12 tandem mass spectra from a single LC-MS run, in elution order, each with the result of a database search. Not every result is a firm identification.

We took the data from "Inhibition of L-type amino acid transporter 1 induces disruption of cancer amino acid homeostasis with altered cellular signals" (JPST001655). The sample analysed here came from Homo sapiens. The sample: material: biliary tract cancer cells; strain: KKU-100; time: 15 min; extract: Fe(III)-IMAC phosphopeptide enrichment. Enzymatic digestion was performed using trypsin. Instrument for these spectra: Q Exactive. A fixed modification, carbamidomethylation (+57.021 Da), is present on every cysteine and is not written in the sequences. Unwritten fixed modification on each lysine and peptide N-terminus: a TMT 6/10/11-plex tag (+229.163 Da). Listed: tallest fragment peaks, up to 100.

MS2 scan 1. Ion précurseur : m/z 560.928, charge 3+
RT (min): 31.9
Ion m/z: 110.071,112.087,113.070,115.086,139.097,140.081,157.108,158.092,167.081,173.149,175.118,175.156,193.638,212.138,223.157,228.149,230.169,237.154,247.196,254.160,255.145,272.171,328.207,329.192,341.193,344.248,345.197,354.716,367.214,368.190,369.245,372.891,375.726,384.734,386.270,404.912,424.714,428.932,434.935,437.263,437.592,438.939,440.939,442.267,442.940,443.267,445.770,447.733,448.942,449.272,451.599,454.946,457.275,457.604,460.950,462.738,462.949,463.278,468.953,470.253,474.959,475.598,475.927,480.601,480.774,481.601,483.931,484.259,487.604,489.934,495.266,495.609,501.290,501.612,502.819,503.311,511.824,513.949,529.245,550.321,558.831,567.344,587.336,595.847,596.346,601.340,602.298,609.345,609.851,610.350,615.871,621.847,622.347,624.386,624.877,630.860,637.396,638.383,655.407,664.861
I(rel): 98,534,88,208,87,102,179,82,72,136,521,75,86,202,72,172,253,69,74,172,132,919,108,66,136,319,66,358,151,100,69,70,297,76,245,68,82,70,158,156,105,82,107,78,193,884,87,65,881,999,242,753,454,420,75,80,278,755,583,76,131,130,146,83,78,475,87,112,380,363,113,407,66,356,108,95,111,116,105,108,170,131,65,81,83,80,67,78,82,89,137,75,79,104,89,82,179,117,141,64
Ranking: no peptide assigned

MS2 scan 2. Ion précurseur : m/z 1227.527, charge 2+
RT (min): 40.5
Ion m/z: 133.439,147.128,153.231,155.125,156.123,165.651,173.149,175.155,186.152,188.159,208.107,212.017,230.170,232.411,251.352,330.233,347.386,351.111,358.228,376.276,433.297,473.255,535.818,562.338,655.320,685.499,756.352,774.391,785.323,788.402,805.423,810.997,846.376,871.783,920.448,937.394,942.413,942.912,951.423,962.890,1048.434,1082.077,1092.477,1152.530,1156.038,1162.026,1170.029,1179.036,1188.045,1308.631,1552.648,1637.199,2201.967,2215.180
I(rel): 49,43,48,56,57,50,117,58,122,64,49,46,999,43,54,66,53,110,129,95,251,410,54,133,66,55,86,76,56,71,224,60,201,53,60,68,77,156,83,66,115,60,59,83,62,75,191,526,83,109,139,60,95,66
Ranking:
1. QN(deam)GS(ph)NDSDRYSDNEEGK, very likely, 90%
Chemical formula: C89[13C]8H151N26[15N]2O44P; Organism: Homo sapiens
Fragment annotation:
230.17 → whole tag
330.23 → a1
358.23 → b1
376.28 → y1
433.30 → y2
473.26 → b2
562.34 → y3
788.40 → y5-NH3
805.42 → y5
920.45 → y6
942.41 → y15-H3PO4^2
942.91 → y15-H3PO4^2 13C
962.89 → y14^2
1152.53 → y8-H2O
1308.63 → y9-H2O

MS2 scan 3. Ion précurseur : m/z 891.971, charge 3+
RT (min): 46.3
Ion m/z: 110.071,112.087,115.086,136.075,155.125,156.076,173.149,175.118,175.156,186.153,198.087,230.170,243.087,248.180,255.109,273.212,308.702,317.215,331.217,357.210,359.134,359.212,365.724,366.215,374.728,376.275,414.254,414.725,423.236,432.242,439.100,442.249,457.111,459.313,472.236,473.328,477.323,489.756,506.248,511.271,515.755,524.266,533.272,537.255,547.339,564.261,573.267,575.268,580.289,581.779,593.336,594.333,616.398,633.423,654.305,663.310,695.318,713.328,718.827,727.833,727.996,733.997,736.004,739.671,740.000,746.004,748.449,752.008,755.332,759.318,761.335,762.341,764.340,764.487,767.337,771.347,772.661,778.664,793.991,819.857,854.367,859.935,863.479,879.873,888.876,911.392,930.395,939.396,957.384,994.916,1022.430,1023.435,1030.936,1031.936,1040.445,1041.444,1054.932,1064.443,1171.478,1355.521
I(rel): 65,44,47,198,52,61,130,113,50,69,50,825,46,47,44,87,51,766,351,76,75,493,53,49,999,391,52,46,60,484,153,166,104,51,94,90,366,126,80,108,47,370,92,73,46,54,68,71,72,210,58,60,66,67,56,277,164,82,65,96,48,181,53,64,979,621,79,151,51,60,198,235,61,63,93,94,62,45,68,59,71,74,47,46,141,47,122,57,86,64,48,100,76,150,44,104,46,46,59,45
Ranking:
1. EM(ox)S(ph)S(ph)DS(ph)EYDS(ph)DDDRTK, near certain, 98%
Chemical formula: C88[13C]8H154N22[15N]2O54P4S; Organism: Homo sapiens
Fragment annotation:
112.09 → immonium R-NH3
136.08 → immonium Y
230.17 → whole tag
308.70 → y3-NH3^2
317.22 → y3^2
331.22 → a1
359.21 → b1
365.72 → y4-H2O^2
366.22 → y4-NH3^2
374.73 → y4^2
376.28 → y1
423.24 → y5-H2O^2
432.24 → y5^2
442.25 → b2-CH4SO
459.31 → y2-H2O
477.32 → y2
489.76 → y6^2
506.25 → b2
524.27 → y7-H3PO4^2
575.27 → b3-H3PO4
581.78 → y8-H3PO4^2
616.40 → y3-NH3
633.42 → y3
663.31 → y9-H3PO4^2
727.83 → y10-H3PO4^2
748.45 → y4
863.48 → y5

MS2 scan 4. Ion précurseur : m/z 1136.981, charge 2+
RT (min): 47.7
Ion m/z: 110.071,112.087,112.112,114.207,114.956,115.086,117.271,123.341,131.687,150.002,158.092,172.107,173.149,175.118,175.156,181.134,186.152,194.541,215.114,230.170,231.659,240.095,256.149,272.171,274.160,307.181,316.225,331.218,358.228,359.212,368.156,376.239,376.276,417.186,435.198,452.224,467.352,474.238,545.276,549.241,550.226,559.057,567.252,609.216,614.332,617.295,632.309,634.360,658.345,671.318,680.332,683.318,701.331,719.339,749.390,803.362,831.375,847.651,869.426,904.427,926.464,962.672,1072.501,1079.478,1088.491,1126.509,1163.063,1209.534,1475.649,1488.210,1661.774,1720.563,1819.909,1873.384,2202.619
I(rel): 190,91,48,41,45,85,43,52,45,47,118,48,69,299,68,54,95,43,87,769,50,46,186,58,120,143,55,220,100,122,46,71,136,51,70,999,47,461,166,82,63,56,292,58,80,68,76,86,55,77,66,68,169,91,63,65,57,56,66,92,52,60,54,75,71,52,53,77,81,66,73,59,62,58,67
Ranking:
1. EDASSPAGT(ph)EDSHLN(deam)GYGR, likely, 80%
Fragment annotation:
110.07 → immonium H
112.09 → immonium R-NH3
158.09 → y1-NH3
175.12 → y1
215.11 → y2-NH3
230.17 → whole tag
331.22 → a1
359.21 → b1
435.20 → y4-NH3
452.22 → y4
474.24 → b2
545.28 → b3
550.23 → y5-NH3
567.25 → y5
632.31 → b4
680.33 → y6
701.33 → b5-H2O
719.34 → b5
869.43 → b7-H2O
904.43 → y8

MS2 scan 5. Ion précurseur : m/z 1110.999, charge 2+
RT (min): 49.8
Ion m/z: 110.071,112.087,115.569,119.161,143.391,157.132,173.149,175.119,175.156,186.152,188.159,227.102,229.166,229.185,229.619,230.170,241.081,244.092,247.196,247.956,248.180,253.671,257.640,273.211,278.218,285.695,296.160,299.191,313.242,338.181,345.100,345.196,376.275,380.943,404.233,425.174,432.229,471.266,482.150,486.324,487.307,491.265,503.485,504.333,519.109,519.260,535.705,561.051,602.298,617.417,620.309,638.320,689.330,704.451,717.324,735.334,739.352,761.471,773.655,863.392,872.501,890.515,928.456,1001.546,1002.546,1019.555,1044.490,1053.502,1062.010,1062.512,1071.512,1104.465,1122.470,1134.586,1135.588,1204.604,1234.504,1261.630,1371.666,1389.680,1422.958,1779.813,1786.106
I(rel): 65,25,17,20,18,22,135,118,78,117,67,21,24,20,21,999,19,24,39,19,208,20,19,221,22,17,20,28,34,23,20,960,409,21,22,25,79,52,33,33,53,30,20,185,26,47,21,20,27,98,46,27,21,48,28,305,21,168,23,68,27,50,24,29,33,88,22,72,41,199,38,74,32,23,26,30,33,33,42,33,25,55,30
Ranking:
1. N(deam)S(ph)STDQGSDEEGSLQK, very likely, 90%
Chemical formula: C80[13C]8H144N21[15N]2O41P; Organism: Homo sapiens
Fragment annotation:
230.17 → whole tag
345.20 → b1
376.28 → y1
486.32 → y2-H2O
487.31 → y2-NH3
504.33 → y2
602.30 → b4-H3PO4
617.42 → y3
704.45 → y4
717.32 → b5-H3PO4
761.47 → y5
872.50 → y6-H2O
890.52 → y6
1001.55 → y7-H2O
1002.55 → y7-H2O 13C
1019.56 → y7
1062.01 → parent-H3PO4^2
1104.47 → b9-H3PO4
1134.59 → y8
1135.59 → y8 13C

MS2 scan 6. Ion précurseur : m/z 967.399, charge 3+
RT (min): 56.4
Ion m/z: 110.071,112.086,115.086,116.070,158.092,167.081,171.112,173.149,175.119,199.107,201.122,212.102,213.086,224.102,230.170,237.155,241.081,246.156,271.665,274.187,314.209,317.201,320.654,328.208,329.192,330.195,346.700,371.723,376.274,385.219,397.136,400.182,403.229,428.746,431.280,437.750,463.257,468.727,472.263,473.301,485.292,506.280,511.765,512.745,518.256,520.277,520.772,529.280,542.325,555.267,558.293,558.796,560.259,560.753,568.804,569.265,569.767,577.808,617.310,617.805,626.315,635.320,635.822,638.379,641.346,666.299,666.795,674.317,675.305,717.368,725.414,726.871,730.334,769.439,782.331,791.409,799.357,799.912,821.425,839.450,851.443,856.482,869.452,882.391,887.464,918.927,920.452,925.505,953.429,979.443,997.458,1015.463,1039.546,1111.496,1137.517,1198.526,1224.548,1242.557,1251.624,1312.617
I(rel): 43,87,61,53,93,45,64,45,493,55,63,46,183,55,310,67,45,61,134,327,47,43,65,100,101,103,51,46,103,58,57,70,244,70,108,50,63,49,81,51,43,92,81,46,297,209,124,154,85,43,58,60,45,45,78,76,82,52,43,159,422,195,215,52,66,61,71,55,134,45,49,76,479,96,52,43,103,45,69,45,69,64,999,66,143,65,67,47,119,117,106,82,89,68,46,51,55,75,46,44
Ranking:
1. SRS(ph)LSNSNPDISGT(ph)PTS(ph)PDDEVR, toss-up, 50%
2. SRS(ph)LSNSNPDIS(ph)GTPTS(ph)PDDEVR, long shot, 25%
3. SRS(ph)LSNS(ph)NPDISGTPTS(ph)PDDEVR, long shot, 5%
4. SRS(ph)LSNSNPDIS(ph)GT(ph)PTSPDDEVR, long shot, 5%
Organism: Homo sapiens
Fragment annotation under the best match:
112.09 → immonium R-NH3
158.09 → y1-NH3
175.12 → y1
230.17 → whole tag
237.16 → b2^2
271.67 → b3-H3PO4^2
274.19 → y2
317.20 → b1
320.65 → b3^2
328.21 → b4-H3PO4^2
371.72 → b5-H3PO4^2
385.22 → y3-H2O
400.18 → y7-H3PO4^2
403.23 → y3
428.75 → b6-H3PO4^2
468.73 → b6-H2O^2
472.26 → b7-H3PO4^2
473.30 → b2
518.26 → y4
529.28 → b8-H3PO4^2
542.33 → b3-H3PO4
569.27 → b8-H2O^2
569.77 → b8-H2O^2 13C
577.81 → b9-H3PO4^2
635.32 → b10-H3PO4^2
635.82 → b10-H3PO4^2 13C
675.31 → b10-H2O^2
730.33 → y6
799.36 → y7-H3PO4
856.48 → b6-H3PO4
997.46 → y9-H3PO4
1137.52 → b8-H2O

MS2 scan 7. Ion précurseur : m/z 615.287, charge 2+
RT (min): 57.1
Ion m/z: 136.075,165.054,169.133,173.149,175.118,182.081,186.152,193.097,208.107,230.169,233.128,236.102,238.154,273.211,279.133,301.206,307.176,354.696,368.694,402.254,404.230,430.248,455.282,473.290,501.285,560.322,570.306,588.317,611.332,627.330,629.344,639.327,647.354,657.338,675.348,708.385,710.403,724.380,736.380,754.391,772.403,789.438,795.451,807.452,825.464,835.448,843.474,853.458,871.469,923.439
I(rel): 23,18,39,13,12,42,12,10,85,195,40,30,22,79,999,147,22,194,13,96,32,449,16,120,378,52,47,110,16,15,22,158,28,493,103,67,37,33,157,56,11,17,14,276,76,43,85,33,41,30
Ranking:
1. AEASS(ph)PVPY, very likely, 90%
2. AEASSPVPY(ph), long shot, 5%
Chemical formula: C49[13C]4H82N10[15N]O20P; Organism: Homo sapiens; Peptide ends: one end was not made by the enzyme
Fragment annotation under the best match:
136.08 → immonium Y
182.08 → y1
230.17 → whole tag
273.21 → a1
279.13 → y2
301.21 → b1
402.25 → a2
430.25 → b2
473.29 → a3
501.29 → b3
560.32 → a4
570.31 → b4-H2O
588.32 → b4
657.34 → b5-H3PO4
754.39 → b6-H3PO4
853.46 → b7-H3PO4

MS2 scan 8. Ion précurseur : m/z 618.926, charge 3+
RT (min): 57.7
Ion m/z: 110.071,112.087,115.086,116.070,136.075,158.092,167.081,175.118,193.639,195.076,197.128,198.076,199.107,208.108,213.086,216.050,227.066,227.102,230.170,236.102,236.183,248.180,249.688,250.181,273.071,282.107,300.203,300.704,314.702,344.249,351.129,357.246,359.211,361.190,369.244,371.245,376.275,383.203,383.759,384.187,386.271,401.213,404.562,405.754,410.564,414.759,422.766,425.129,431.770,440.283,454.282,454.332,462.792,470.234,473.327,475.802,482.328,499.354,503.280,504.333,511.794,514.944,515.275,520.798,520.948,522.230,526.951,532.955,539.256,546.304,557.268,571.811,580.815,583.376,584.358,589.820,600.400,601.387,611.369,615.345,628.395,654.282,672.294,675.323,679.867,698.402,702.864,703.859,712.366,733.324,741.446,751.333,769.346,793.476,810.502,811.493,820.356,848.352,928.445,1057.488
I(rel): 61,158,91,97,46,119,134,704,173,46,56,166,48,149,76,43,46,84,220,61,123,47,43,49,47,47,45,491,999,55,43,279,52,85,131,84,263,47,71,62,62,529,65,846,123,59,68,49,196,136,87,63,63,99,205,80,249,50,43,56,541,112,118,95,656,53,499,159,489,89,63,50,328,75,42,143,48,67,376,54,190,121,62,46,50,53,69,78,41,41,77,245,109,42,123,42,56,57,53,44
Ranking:
1. RLEIS(ph)PDS(ph)S(ph)PER, very likely, 95%
Chemical formula: C65[13C]4H119N19[15N]O33P3; Organism: Homo sapiens
Fragment annotation:
112.09 → immonium R-NH3
158.09 → y1-NH3
175.12 → y1
193.64 → b1^2
230.17 → whole tag
250.18 → b2^2
314.70 → b3^2
371.25 → b4^2
383.20 → y3-H2O
384.19 → y3-NH3
386.27 → b1
401.21 → y3
405.75 → b5-H3PO4^2
454.28 → b6-H3PO4^2
470.23 → y4-H3PO4
482.33 → b2-NH3
499.35 → b2
511.79 → b7-H3PO4^2
600.40 → a3
611.37 → b3-NH3
628.40 → b3
810.50 → b5-H3PO4

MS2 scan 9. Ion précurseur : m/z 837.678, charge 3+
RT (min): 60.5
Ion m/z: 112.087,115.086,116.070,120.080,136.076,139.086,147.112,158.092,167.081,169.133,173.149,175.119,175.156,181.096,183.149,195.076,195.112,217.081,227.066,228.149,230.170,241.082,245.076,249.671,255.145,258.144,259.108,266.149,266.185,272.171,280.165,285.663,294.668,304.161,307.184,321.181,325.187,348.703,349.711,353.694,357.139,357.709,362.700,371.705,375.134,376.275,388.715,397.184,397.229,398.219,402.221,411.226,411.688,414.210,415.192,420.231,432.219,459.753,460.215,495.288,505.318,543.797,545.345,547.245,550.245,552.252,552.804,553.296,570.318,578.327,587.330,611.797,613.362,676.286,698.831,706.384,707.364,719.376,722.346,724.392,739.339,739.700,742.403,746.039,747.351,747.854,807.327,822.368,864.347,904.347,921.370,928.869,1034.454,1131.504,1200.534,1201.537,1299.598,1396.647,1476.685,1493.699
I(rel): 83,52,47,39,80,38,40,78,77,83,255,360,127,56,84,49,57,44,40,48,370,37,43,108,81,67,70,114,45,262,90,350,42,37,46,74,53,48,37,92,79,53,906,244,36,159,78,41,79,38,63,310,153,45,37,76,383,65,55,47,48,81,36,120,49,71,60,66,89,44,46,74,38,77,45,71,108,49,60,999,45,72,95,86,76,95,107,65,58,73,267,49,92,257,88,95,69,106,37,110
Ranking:
1. S(ph)RDAT(ph)PPVS(ph)PINMEDQER, near certain, 99%
Chemical formula: C91[13C]4H159N27[15N]O43P3S; Organism: Homo sapiens
Fragment annotation:
112.09 → immonium R-NH3
158.09 → y1-NH3
175.12 → y1
228.15 → b2-H3PO4^2
230.17 → whole tag
285.66 → b3-H3PO4^2
304.16 → y2
321.18 → b4-H3PO4^2
325.19 → int PIN
375.13 → int NME
411.69 → b5-H3PO4^2
414.21 → y3-H2O
415.19 → y3-NH3
432.22 → y3
460.22 → b6-H3PO4^2
547.25 → y4
570.32 → b3-H3PO4
676.29 → y5
698.83 → y12-H3PO4^2
739.34 → b4
747.35 → y13-H3PO4^2
747.85 → y13-H3PO4^2 13C
807.33 → y6
822.37 → b5-H3PO4
904.35 → y7-NH3
921.37 → y7
1034.45 → y8
1131.50 → y9
1200.53 → y10-H3PO4
1201.54 → y10-H3PO4 13C
1299.60 → y11-H3PO4
1396.65 → y12-H3PO4
1493.70 → y13-H3PO4

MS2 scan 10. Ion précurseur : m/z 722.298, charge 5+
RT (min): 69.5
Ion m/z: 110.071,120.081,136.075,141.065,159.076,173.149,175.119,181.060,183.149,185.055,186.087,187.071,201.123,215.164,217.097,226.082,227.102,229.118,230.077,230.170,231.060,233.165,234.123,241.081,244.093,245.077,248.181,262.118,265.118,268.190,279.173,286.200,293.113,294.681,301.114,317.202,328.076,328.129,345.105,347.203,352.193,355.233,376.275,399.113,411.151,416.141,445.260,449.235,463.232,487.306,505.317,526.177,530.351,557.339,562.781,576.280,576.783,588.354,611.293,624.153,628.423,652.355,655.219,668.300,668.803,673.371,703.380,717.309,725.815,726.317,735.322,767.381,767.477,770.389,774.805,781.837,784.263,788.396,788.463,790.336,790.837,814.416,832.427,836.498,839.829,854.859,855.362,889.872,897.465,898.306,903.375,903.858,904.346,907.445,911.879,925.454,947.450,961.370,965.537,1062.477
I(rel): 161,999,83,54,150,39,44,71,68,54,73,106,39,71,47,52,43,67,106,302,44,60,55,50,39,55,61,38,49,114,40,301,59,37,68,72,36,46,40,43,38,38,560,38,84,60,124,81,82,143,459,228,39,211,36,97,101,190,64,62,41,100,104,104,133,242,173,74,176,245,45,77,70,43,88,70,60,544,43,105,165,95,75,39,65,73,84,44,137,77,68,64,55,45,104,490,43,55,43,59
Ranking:
1. SQLDDHPES(ph)DDEENFIDANDDEDM(ox)EK as its M+1 isotope, likely, 80%
2. SQLDDHPES(ph)DDEENFIDAN(deam)DDEDM(ox)EK, long shot, 15%
Organism: Homo sapiens
Fragment annotation under the best match:
110.07 → immonium H
120.08 → immonium F
159.08 → int DA-CO
186.09 → int AN
187.07 → int DA
201.12 → int LD-CO
226.08 → int EN-H2O
227.10 → int PE
229.12 → int LD
230.08 → int ND
230.17 → whole tag
231.06 → int DD
234.12 → int NF-CO
244.09 → int EN
245.08 → int DE
262.12 → int NF
301.11 → int DAN
317.20 → b1
345.11 → int NDD
376.28 → y1
416.14 → int DAND
445.26 → b2
463.23 → b6^2
487.31 → y2-H2O
505.32 → y2
530.35 → a3
576.28 → b8^2
576.78 → b8^2 13C
588.35 → y3-CH4SO
624.15 → int PES(ph)DD
652.36 → y3
668.30 → b10-H3PO4^2
668.80 → b10-H3PO4^2 13C
673.37 → b4
703.38 → y4-CH4SO
725.82 → b11-H3PO4^2
726.32 → b11-H3PO4^2 13C
767.38 → y4
770.39 → b5-H2O
774.81 → b11^2
788.40 → b5
790.34 → b12-H3PO4^2
790.84 → b12-H3PO4^2 13C
832.43 → y5-CH4SO
854.86 → b13-H3PO4^2
855.36 → b13-H3PO4^2 13C
897.47 → a6
907.45 → b6-H2O
911.88 → b14-H3PO4^2
925.45 → b6
947.45 → y6-CH4SO
1062.48 → y7-CH4SO

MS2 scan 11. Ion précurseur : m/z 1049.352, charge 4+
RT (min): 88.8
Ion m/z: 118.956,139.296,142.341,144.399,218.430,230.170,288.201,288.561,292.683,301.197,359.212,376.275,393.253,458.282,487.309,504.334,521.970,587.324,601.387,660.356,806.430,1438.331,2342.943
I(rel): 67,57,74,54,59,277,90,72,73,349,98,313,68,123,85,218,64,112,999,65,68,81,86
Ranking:
1. LVVLSIALYILGDESLVSDESSQYLTRITIAPQK as its M+1 isotope, toss-up, 60%
2. HNKTDQTQETQKPNQTQSKKPPQK, long shot, 10%
Fragment annotation under the best match:
230.17 → whole tag
292.68 → y3-NH3^2
301.20 → y3^2
376.28 → y1
393.25 → y5^2
487.31 → y2-NH3
504.33 → y2
601.39 → y3

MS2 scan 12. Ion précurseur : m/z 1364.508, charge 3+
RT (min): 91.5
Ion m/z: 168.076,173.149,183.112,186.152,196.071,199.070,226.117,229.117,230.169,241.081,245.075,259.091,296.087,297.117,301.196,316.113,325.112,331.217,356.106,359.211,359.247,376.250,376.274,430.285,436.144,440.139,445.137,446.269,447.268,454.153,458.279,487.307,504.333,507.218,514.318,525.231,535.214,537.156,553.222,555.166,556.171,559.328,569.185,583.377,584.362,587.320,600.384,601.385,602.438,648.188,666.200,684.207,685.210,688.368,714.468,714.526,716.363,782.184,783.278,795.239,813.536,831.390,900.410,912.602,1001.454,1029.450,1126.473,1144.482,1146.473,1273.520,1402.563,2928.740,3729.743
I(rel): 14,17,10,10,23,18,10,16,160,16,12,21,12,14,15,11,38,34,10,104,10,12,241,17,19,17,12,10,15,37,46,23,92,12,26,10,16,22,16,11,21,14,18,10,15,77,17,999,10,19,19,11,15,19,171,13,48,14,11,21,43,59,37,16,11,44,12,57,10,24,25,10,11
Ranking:
1. EVEEDS(ph)EDEEMS(ph)EDEEDDS(ph)S(ph)GEEVVIPQK, near certain, 98%
Chemical formula: C147[13C]8H245N33[15N]2O83P4S; Organism: Homo sapiens
Fragment annotation:
226.12 → int PQ
229.12 → int VE
230.17 → whole tag
241.08 → int EE-H2O
245.08 → int ED
259.09 → int EE
301.20 → y3^2
316.11 → int GEE
331.22 → a1
359.21 → b1
359.25 → y1-NH3
376.27 → y1
430.29 → a2
458.28 → b2
487.31 → y2-NH3
504.33 → y2
559.33 → a3
583.38 → y3-H2O
584.36 → y3-NH3
587.32 → b3
601.39 → y3
688.37 → a4
714.47 → y4
716.36 → b4
813.54 → y5
831.39 → b5
900.41 → b6-H3PO4
912.60 → y6
1029.45 → b7-H3PO4
1144.48 → b8-H3PO4
1273.52 → b9-H3PO4
1402.56 → b10-H3PO4